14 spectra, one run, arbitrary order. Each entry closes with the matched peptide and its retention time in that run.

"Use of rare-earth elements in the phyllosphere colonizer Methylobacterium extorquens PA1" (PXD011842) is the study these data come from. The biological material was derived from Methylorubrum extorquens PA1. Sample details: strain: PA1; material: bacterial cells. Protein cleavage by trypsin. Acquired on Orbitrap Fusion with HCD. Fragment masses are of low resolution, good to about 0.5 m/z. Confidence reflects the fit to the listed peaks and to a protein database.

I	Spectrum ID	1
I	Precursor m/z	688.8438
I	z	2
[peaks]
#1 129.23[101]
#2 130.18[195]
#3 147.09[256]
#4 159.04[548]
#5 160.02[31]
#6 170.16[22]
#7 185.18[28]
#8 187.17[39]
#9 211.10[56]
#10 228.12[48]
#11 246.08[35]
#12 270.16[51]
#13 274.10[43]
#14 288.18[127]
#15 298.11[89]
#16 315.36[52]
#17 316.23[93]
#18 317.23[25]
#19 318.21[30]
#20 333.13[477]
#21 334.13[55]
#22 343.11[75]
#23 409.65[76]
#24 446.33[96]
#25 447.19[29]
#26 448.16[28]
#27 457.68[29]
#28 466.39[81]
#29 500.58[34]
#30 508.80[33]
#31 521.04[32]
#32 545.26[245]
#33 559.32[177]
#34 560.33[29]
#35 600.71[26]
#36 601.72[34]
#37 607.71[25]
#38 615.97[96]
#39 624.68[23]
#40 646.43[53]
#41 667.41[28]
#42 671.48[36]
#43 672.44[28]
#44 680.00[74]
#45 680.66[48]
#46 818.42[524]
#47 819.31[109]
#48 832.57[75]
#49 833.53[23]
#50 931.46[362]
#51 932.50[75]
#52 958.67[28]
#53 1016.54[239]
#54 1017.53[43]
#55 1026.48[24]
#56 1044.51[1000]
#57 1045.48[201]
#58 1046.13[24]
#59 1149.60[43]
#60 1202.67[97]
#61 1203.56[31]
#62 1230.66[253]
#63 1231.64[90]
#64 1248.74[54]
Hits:
1. ARDSDTGDLLWK [99%]
Labelled peaks: 147.09 is y1 | 333.13 is y2 | 446.33 is y3 | 559.32 is y4 | 832.57 is y7 | 1149.60 is y10 | 228.12 is b2 | 343.11 is b3 | 545.26 is b5 | 646.43 is b6 | 818.42 is b8 | 931.46 is b9 | 466.39 is b9++ | 1044.51 is b10 | 1230.66 is b11 | 615.97 is b11++ | 129.23 is y1-H2O | 130.18 is y1-NH3 | 316.23 is y2-NH3 | 211.10 is b2-NH3 | 1026.48 is b10-H2O | 1202.67 is a11 | 1016.54 is y9-H2O or a10 | 680.00 is p-H2O++ | 159.04 is immonium W | 447.19 is y3 isotope | 560.33 is y4 isotope | 819.31 is b8 isotope | 833.53 is y7 isotope | 932.50 is b9 isotope | 1045.48 is b10 isotope | 1231.64 is b11 isotope
Elution time: 43.2 minutes

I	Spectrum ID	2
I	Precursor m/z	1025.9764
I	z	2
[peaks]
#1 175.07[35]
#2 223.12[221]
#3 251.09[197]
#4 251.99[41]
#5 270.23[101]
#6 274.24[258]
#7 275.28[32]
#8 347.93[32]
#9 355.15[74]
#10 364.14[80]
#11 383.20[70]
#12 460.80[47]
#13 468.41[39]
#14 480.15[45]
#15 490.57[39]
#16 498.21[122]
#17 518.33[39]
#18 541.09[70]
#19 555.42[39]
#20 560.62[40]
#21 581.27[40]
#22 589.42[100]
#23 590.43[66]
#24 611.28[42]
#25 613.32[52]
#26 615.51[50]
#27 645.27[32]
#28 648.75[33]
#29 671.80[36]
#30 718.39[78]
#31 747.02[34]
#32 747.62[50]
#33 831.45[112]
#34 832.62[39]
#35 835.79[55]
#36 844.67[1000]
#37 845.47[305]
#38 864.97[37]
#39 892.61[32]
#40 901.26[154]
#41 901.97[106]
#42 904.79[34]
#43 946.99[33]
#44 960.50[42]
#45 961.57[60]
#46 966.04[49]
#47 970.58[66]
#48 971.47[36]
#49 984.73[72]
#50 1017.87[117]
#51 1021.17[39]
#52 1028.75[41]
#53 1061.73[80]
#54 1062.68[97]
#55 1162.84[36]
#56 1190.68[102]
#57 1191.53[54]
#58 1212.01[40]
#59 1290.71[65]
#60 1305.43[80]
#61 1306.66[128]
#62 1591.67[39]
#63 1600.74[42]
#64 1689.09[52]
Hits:
1. SYLPGDLDETEIEAEDVR [99%]
Labelled peaks: 175.07 is y1 | 274.24 is y2 | 589.42 is y5 | 831.45 is y7 | 960.50 is y8 | 1061.73 is y9 | 1190.68 is y10 | 844.67 is y15++ | 901.26 is y16++ | 251.09 is b2 | 364.14 is b3 | 615.51 is b6-H2O | 223.12 is a2 | 1017.87 is p-NH3++ | 832.62 is y7 isotope | 1191.53 is y10 isotope
Elution time: 73.7 minutes

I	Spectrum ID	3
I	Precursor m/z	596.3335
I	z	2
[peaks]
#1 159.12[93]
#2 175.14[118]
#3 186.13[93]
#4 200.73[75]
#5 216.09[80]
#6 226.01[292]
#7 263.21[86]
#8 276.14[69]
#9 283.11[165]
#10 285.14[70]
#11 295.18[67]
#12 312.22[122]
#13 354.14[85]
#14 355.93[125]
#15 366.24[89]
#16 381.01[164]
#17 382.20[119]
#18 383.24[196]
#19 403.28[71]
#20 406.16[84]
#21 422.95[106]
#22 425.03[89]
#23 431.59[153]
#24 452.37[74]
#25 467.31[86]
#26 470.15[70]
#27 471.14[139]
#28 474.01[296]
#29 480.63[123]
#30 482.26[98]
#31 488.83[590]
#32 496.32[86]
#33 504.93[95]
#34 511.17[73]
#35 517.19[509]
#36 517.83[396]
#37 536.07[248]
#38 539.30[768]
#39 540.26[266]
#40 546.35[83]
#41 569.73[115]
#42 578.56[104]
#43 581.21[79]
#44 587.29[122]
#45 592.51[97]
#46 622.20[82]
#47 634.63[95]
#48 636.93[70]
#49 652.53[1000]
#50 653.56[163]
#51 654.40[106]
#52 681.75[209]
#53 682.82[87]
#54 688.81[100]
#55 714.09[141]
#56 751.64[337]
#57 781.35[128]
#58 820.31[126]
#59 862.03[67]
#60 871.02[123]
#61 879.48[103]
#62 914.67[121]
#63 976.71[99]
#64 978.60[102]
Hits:
1. SAGPQVLGVAHR [99%]
Labelled peaks: 175.14 is y1 | 312.22 is y2 | 383.24 is y3 | 482.26 is y4 | 539.30 is y5 | 652.53 is y6 | 751.64 is y7 | 879.48 is y8 | 976.71 is y9 | 488.83 is y9++ | 517.19 is y10++ | 159.12 is b2 | 216.09 is b3 | 366.24 is y3-NH3 | 285.14 is a4 | 587.29 is p-H2O++ | 653.56 is y6 isotope
Elution time: 27.9 minutes

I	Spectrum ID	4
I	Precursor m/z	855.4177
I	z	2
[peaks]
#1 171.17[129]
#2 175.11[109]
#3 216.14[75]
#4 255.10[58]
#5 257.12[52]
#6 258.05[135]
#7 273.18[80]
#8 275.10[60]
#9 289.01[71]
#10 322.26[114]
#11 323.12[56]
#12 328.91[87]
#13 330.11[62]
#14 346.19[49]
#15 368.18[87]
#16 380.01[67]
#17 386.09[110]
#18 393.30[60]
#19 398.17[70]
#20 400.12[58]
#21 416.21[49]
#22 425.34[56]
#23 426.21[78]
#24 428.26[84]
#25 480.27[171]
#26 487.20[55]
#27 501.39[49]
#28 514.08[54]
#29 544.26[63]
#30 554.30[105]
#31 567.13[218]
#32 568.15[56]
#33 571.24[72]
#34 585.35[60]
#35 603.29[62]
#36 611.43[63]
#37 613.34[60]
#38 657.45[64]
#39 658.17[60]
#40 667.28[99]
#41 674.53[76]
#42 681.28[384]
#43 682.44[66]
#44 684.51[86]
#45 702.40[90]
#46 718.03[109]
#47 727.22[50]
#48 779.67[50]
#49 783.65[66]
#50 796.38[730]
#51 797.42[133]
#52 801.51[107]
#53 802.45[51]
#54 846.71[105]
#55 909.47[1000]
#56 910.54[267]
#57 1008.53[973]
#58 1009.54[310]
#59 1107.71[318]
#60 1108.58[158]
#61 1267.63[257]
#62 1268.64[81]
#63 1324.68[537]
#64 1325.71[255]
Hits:
1. IGSQGC[+57.0215]VVIDNSSAFR [99%]
Labelled peaks: 175.11 is y1 | 322.26 is y2 | 393.30 is y3 | 480.27 is y4 | 567.13 is y5 | 681.28 is y6 | 796.38 is y7 | 909.47 is y8 | 1008.53 is y9 | 1107.71 is y10 | 554.30 is y10++ | 1267.63 is y11 | 1324.68 is y12 | 171.17 is b2 | 258.05 is b3 | 386.09 is b4 | 603.29 is b6 | 702.40 is b7 | 801.51 is b8 | 718.03 is y13-H2O++ | 368.18 is b4-H2O | 425.34 is b5-H2O | 426.21 is b5-NH3 | 585.35 is b6-H2O | 846.71 is p-H2O++ | 568.15 is y5 isotope | 682.44 is y6 isotope | 797.42 is y7 isotope | 802.45 is b8 isotope | 910.54 is y8 isotope | 1009.54 is y9 isotope | 1108.58 is y10 isotope | 1268.64 is y11 isotope | 1325.71 is y12 isotope
Elution time: 53.4 minutes

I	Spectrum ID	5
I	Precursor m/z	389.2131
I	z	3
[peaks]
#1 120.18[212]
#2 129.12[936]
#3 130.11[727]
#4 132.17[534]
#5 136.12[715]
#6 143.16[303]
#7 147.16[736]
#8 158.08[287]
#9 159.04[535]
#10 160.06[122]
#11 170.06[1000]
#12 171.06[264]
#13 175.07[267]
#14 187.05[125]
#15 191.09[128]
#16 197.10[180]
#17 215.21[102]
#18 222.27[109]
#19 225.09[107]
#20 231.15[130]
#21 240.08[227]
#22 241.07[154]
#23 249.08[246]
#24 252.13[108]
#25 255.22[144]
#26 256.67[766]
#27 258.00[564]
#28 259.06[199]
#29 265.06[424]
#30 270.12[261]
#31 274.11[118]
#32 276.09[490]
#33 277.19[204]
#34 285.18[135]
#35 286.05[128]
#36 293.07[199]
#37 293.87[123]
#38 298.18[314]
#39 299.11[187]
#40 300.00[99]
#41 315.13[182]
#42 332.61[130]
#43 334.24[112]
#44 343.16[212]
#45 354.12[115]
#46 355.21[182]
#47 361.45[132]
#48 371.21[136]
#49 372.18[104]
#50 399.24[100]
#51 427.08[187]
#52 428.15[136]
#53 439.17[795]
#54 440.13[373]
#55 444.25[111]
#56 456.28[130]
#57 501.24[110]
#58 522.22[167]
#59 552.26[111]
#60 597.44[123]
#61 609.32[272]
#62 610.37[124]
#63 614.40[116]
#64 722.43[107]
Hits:
1. WKEIGLYEK [99%]
Labelled peaks: 147.16 is y1 | 276.09 is y2 | 439.17 is y3 | 552.26 is y4 | 609.32 is y5 | 722.43 is y6 | 315.13 is b2 | 158.08 is b2++ | 444.25 is b3 | 614.40 is b5 | 129.12 is y1-H2O | 136.12 is immonium Y | 159.04 is immonium W | 610.37 is y5 isotope
Elution time: 39.8 minutes

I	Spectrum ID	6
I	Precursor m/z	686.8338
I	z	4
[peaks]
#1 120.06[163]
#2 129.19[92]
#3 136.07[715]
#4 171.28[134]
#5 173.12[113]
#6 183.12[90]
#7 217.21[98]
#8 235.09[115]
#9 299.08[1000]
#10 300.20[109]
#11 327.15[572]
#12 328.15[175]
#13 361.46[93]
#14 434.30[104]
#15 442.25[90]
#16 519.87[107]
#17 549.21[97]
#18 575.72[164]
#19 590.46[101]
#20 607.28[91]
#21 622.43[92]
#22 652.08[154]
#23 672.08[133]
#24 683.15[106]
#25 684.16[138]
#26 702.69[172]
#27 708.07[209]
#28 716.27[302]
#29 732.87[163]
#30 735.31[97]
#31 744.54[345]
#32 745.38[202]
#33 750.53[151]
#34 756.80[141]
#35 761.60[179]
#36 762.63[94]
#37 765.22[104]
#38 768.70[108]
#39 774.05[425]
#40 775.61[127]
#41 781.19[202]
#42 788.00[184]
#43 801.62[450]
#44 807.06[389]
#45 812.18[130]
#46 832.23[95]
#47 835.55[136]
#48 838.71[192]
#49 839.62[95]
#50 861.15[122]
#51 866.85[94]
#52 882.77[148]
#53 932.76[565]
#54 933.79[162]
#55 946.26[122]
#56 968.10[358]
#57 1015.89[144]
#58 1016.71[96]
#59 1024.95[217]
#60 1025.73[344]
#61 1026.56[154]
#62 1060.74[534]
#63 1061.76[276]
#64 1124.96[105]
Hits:
1. YYVAQANAGMDEGRKLTDDLVVC[+57.0215]R [99%]
Labelled peaks: 434.30 is y3 | 716.27 is y12++ | 781.19 is y13++ | 838.71 is y14++ | 932.76 is y16++ | 968.10 is y17++ | 1024.95 is y18++ | 1060.74 is y19++ | 1124.96 is y20++ | 774.05 is y21+++ | 807.06 is y22+++ | 327.15 is b2 | 607.28 is b5-H2O | 299.08 is a2 | 136.07 is immonium Y
Elution time: 62.4 minutes

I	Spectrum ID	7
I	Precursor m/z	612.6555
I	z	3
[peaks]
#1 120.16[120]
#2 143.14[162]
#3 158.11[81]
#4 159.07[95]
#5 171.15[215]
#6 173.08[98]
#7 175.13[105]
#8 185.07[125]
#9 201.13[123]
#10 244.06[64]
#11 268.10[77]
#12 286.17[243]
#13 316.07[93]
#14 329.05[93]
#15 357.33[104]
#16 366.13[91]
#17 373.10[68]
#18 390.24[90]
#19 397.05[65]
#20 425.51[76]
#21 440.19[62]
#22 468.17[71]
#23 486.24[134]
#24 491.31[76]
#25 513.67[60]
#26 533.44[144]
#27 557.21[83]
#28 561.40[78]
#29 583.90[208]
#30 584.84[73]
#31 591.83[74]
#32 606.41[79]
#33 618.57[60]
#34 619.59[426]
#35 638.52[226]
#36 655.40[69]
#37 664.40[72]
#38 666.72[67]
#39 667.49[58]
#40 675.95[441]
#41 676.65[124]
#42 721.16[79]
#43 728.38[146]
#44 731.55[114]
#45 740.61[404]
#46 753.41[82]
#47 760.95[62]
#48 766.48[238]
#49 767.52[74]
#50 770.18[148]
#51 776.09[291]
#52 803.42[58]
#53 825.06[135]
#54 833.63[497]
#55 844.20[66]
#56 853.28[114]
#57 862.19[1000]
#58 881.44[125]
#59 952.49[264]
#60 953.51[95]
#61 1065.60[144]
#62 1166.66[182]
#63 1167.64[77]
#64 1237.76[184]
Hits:
1. LGDAELATLADKFTQSR [99%]
Labelled peaks: 175.13 is y1 | 390.24 is y3 | 491.31 is y4 | 766.48 is y6 | 881.44 is y7 | 952.49 is y8 | 1065.60 is y9 | 533.44 is y9++ | 1166.66 is y10 | 583.90 is y10++ | 1237.76 is y11 | 619.59 is y11++ | 675.95 is y12++ | 740.61 is y13++ | 776.09 is y14++ | 833.63 is y15++ | 862.19 is y16++ | 171.15 is b2 | 286.17 is b3 | 357.33 is b4 | 486.24 is b5 | 158.11 is y1-NH3 | 731.55 is y13-H2O++ | 268.10 is b3-H2O | 753.41 is b8-H2O | 664.40 is b13-H2O++ | 143.14 is a2 | 120.16 is immonium F | 767.52 is y6 isotope | 953.51 is y8 isotope | 1167.64 is y10 isotope
Elution time: 74.6 minutes

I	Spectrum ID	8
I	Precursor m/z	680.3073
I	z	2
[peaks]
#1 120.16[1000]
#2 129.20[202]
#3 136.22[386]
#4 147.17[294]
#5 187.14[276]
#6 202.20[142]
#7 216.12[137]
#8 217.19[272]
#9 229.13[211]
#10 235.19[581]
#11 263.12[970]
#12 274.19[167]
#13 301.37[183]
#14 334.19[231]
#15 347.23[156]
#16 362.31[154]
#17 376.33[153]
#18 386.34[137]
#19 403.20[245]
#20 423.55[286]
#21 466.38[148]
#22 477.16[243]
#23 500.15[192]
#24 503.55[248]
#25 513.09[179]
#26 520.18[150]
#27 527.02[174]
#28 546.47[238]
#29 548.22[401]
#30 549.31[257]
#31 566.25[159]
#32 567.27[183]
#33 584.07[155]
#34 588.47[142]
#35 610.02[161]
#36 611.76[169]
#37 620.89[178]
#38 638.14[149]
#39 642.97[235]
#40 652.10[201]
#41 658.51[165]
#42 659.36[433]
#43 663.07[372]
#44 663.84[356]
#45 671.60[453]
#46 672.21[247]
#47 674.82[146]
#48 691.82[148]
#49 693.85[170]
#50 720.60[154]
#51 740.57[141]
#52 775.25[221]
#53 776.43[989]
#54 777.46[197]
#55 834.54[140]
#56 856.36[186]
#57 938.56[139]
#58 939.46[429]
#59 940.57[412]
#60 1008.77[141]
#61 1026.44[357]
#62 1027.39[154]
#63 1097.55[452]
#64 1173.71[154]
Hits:
1. FDASYIDADSQK [99%]
Labelled peaks: 147.17 is y1 | 362.31 is y3 | 477.16 is y4 | 548.22 is y5 | 776.43 is y7 | 939.46 is y8 | 1026.44 is y9 | 1097.55 is y10 | 263.12 is b2 | 334.19 is b3 | 403.20 is b4-H2O | 566.25 is b5-H2O | 235.19 is a2 | 671.60 is p-H2O++ | 136.22 is immonium Y | 777.46 is y7 isotope | 1027.39 is y9 isotope
Elution time: 46.8 minutes

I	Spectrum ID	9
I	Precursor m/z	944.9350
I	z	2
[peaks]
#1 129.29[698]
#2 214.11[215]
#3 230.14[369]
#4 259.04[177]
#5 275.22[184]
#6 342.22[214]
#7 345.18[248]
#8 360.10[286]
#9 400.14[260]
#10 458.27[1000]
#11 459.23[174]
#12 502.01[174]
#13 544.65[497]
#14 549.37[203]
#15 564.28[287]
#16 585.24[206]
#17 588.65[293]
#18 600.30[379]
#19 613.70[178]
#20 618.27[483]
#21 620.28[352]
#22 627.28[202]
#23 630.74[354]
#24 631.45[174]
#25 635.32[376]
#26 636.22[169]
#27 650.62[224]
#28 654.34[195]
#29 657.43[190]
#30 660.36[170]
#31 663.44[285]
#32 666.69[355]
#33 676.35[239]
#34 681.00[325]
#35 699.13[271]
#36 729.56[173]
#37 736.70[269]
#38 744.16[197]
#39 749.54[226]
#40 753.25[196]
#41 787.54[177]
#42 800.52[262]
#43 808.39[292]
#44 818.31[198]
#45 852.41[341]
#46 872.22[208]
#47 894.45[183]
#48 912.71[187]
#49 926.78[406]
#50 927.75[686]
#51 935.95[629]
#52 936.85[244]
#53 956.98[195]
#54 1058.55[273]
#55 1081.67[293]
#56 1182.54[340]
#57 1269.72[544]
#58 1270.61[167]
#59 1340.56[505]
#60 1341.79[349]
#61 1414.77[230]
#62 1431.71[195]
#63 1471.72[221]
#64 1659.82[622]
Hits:
1. TKGMMASTNDAYC[+57.0215]PTLK [99%]
Labelled peaks: 458.27 is y4 | 618.27 is y5 | 852.41 is y7 | 1182.54 is y10 | 1269.72 is y11 | 635.32 is y11++ | 1340.56 is y12 | 1471.72 is y13 | 1659.82 is y15 | 230.14 is b2 | 549.37 is b5 | 620.28 is b6 | 808.39 is b8 | 1431.71 is b13 | 600.30 is y5-H2O | 400.14 is b4-H2O | 259.04 is a3 | 894.45 is y16++ or a9 | 935.95 is p-H2O++ | 459.23 is y4 isotope | 1270.61 is y11 isotope
Elution time: 38.5 minutes

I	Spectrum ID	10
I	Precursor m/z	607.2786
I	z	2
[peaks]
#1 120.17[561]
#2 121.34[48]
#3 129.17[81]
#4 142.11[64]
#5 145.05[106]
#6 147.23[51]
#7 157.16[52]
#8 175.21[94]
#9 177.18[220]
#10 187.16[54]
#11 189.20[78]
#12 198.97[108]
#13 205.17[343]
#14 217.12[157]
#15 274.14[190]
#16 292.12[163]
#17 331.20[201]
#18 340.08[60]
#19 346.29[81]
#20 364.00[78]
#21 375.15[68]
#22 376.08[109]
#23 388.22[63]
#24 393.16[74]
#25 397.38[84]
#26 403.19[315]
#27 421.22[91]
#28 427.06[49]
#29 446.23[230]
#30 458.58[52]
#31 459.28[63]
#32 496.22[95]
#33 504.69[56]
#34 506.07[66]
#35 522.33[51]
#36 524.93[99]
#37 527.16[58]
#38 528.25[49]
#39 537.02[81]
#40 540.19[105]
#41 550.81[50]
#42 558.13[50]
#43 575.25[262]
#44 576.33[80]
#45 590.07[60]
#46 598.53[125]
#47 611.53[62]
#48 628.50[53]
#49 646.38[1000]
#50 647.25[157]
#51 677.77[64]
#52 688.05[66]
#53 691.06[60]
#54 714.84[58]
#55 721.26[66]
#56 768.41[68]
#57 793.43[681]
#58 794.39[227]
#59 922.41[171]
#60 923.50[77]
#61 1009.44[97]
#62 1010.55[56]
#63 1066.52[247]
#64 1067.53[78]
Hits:
1. FGSEFAEDGVR [99%]
Labelled peaks: 175.21 is y1 | 331.20 is y3 | 446.23 is y4 | 575.25 is y5 | 646.38 is y6 | 793.43 is y7 | 397.38 is y7++ | 922.41 is y8 | 1009.44 is y9 | 1066.52 is y10 | 205.17 is b2 | 292.12 is b3 | 421.22 is b4 | 768.41 is b7 | 157.16 is y1-H2O | 496.22 is y9-H2O++ | 524.93 is y10-H2O++ | 187.16 is b2-H2O | 403.19 is b4-H2O | 177.18 is a2 | 393.16 is a4 | 274.14 is y2 or b3-H2O | 598.53 is p-H2O++ | 576.33 is y5 isotope | 647.25 is y6 isotope | 794.39 is y7 isotope | 923.50 is y8 isotope | 1010.55 is y9 isotope | 1067.53 is y10 isotope
Elution time: 45.0 minutes

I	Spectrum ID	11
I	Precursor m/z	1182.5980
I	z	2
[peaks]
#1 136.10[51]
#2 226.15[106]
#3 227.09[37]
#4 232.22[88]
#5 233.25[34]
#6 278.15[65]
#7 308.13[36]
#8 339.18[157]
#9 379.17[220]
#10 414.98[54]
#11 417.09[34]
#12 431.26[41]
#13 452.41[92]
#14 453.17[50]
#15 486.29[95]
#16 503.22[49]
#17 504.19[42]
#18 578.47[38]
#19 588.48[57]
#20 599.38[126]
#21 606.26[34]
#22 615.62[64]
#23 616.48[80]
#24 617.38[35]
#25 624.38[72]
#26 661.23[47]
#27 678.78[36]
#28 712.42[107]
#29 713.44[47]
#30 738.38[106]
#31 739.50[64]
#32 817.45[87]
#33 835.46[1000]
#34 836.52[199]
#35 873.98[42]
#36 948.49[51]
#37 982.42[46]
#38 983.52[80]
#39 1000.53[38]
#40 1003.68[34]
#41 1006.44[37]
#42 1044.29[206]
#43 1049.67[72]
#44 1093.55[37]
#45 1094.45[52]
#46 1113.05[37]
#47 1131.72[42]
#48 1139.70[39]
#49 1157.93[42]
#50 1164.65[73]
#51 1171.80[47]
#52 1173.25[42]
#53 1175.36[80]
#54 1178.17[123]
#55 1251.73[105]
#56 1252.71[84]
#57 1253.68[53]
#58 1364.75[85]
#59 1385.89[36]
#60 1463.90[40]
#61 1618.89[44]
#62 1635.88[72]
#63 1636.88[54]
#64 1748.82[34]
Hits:
1. YNPGALIGDVISDTLPPFDFGR [99%]
Labelled peaks: 232.22 is y2 | 379.17 is y3 | 738.38 is y6 | 835.46 is y7 | 948.49 is y8 | 1049.67 is y9 | 1164.65 is y10 | 1251.73 is y11 | 1364.75 is y12 | 1463.90 is y13 | 1635.88 is y15 | 1748.82 is y16 | 1044.29 is y20++ | 278.15 is b2 | 503.22 is b5 | 616.48 is b6 | 1000.53 is b10 | 624.38 is y5-NH3 | 817.45 is y7-H2O | 1618.89 is y15-NH3 | 486.29 is b5-NH3 | 599.38 is b6-NH3 | 712.42 is b7-NH3 | 983.52 is b10-NH3 | 588.48 is a6 | 617.38 is b6 isotope | 713.44 is b7-NH3 isotope | 739.50 is y6 isotope | 836.52 is y7 isotope | 1252.71 is y11 isotope | 1636.88 is y15 isotope
Elution time: 108.8 minutes

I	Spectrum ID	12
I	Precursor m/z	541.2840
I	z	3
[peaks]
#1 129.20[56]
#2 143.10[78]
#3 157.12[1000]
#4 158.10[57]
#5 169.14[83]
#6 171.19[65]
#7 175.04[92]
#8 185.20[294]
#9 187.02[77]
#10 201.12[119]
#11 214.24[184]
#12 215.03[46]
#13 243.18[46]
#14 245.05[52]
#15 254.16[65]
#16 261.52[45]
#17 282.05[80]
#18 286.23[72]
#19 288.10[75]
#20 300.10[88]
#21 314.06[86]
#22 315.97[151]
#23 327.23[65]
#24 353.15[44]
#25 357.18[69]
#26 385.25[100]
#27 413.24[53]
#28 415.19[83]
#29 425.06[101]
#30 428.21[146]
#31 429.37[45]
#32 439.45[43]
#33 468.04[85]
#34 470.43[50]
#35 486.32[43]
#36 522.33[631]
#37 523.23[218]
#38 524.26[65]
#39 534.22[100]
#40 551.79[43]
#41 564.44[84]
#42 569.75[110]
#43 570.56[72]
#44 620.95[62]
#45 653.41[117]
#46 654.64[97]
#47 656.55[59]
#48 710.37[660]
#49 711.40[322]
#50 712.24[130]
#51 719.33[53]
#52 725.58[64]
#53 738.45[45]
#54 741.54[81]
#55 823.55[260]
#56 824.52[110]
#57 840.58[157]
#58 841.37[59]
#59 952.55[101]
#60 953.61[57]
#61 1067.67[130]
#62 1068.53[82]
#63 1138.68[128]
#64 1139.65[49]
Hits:
1. AIEAVADELGMPHIR [99%]
Labelled peaks: 175.04 is y1 | 288.10 is y2 | 522.33 is y4 | 653.41 is y5 | 710.37 is y6 | 823.55 is y7 | 952.55 is y8 | 1067.67 is y9 | 534.22 is y9++ | 1138.68 is y10 | 569.75 is y10++ | 719.33 is y13++ | 185.20 is b2 | 385.25 is b4 | 468.04 is y8-H2O++ | 286.23 is a3 | 157.12 is y1-H2O or a2 | 523.23 is y4 isotope | 711.40 is y6 isotope | 824.52 is y7 isotope | 953.61 is y8 isotope | 1068.53 is y9 isotope | 1139.65 is y10 isotope
Elution time: 64.6 minutes

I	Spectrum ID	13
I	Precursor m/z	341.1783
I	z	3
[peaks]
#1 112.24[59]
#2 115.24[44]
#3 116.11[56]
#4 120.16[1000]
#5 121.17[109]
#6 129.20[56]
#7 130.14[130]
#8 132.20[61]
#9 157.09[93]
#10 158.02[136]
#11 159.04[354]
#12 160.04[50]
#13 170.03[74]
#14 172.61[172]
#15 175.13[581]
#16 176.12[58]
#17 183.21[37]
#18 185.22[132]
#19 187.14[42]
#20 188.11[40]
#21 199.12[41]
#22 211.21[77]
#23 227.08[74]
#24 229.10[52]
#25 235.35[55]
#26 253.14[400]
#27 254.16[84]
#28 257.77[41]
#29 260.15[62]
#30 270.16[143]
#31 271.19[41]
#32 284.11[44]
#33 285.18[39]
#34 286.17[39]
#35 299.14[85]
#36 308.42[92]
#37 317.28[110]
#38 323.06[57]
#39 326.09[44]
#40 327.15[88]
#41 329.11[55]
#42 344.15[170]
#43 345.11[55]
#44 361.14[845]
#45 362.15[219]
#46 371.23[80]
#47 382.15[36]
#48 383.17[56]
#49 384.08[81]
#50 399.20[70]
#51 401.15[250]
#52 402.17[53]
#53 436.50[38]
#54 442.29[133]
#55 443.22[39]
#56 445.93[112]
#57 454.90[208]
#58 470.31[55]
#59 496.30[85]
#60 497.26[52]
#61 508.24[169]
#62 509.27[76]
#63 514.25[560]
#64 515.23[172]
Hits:
1. LREDFWR [99%]
Labelled peaks: 175.13 is y1 | 361.14 is y2 | 508.24 is y3 | 454.90 is y6++ | 270.16 is b2 | 399.20 is b3 | 514.25 is b4 | 157.09 is y1-H2O | 158.02 is y1-NH3 | 344.15 is y2-NH3 | 253.14 is b2-NH3 | 382.15 is b3-NH3 | 371.23 is a3 | 120.16 is immonium F | 159.04 is immonium W | 362.15 is y2 isotope | 509.27 is y3 isotope | 515.23 is b4 isotope
Elution time: 41.6 minutes

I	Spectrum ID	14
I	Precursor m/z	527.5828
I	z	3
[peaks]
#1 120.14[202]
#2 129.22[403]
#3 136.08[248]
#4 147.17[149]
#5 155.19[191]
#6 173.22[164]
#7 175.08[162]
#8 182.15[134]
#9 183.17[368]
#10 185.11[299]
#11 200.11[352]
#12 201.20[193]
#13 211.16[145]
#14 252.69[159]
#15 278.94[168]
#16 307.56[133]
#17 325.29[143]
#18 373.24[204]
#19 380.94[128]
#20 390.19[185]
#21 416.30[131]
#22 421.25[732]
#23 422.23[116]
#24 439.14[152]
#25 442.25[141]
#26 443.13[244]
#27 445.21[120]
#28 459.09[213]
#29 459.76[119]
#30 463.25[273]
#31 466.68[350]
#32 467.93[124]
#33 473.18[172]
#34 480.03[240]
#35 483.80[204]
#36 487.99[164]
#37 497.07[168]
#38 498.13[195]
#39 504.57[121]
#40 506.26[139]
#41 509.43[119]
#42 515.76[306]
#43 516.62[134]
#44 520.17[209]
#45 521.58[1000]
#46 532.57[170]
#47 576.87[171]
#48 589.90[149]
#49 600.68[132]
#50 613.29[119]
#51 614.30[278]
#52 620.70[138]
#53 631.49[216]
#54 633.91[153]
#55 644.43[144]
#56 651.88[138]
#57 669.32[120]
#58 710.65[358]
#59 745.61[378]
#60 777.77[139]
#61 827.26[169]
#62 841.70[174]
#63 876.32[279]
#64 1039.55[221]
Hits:
1. QVNSIYMMSHSGAR [99%]
Labelled peaks: 175.08 is y1 | 390.19 is y4 | 614.30 is y6 | 745.61 is y7 | 876.32 is y8 | 1039.55 is y9 | 520.17 is y9++ | 576.87 is y10++ | 620.70 is y11++ | 211.16 is b2-NH3 | 325.29 is b3-NH3 | 200.11 is a2 | 373.24 is y7++ or y4-NH3 | 521.58 is p-H2O+++ | 136.08 is immonium Y
Elution time: 34.0 minutes